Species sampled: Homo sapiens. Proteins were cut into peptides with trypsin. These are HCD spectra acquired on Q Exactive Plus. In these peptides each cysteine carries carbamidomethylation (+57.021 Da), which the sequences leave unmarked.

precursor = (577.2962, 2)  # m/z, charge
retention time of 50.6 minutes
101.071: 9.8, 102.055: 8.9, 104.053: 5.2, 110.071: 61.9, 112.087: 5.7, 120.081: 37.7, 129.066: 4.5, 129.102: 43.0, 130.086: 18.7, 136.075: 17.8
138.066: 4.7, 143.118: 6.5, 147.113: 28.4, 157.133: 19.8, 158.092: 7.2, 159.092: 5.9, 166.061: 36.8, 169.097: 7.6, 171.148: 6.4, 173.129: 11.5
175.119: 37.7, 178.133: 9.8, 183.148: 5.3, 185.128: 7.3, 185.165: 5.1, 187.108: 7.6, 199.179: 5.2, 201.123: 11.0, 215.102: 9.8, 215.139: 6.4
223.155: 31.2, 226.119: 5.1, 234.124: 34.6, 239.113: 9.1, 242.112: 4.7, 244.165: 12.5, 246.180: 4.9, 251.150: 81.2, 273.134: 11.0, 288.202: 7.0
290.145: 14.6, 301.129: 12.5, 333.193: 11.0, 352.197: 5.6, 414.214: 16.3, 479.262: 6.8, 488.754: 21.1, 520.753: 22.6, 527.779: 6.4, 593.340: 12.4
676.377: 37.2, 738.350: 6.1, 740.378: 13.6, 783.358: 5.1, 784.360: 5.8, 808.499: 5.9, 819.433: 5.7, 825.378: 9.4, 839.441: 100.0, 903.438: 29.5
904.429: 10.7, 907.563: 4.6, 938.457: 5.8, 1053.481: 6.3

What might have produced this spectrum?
{"LHYM[+15.9949]FSALR": "99%"}

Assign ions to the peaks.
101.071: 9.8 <?>, 102.055: 8.9 <?>, 104.053: 5.2 <imm M>, 110.071: 61.9 <imm H>, 112.087: 5.7 <imm R-NH3>, 120.081: 37.7 <imm F>, 129.066: 4.5 <?>, 129.102: 43.0 <?>, 130.086: 18.7 <?>, 136.075: 17.8 <imm Y>
138.066: 4.7 <?>, 143.118: 6.5 <?>, 147.113: 28.4 <?>, 157.133: 19.8 <?>, 158.092: 7.2 <y1-NH3>, 159.092: 5.9 <?>, 166.061: 36.8 <?>, 169.097: 7.6 <?>, 171.148: 6.4 <?>, 173.129: 11.5 <?>
175.119: 37.7 <y1>, 178.133: 9.8 <?>, 183.148: 5.3 <?>, 185.128: 7.3 <?>, 185.165: 5.1 <?>, 187.108: 7.6 <?>, 199.179: 5.2 <?>, 201.123: 11.0 <?>, 215.102: 9.8 <?>, 215.139: 6.4 <?>
223.155: 31.2 <a2>, 226.119: 5.1 <?>, 234.124: 34.6 <?>, 239.113: 9.1 <?>, 242.112: 4.7 <?>, 244.165: 12.5 <?>, 246.180: 4.9 <?>, 251.150: 81.2 <b2>, 273.134: 11.0 <?>, 288.202: 7.0 <y2>
290.145: 14.6 <?>, 301.129: 12.5 <?>, 333.193: 11.0 <?>, 352.197: 5.6 <?>, 414.214: 16.3 <b3>, 479.262: 6.8 <?>, 488.754: 21.1 <y8-CH4SO^2+>, 520.753: 22.6 <y8^2+>, 527.779: 6.4 <?>, 593.340: 12.4 <y5>
676.377: 37.2 <y6-CH4SO>, 738.350: 6.1 <?>, 740.378: 13.6 <y6>, 783.358: 5.1 <?>, 784.360: 5.8 <?>, 808.499: 5.9 <?>, 819.433: 5.7 <?>, 825.378: 9.4 <?>, 839.441: 100.0 <y7-CH4SO>, 903.438: 29.5 <y7>
904.429: 10.7 <?>, 907.563: 4.6 <?>, 938.457: 5.8 <?>, 1053.481: 6.3 <?>

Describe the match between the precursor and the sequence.
The m/z calculates to 577.2948, so the error is +2.5 ppm.

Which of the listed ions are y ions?
y1, y2, y5, y6, y7 and y8.

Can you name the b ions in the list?
b2 and b3.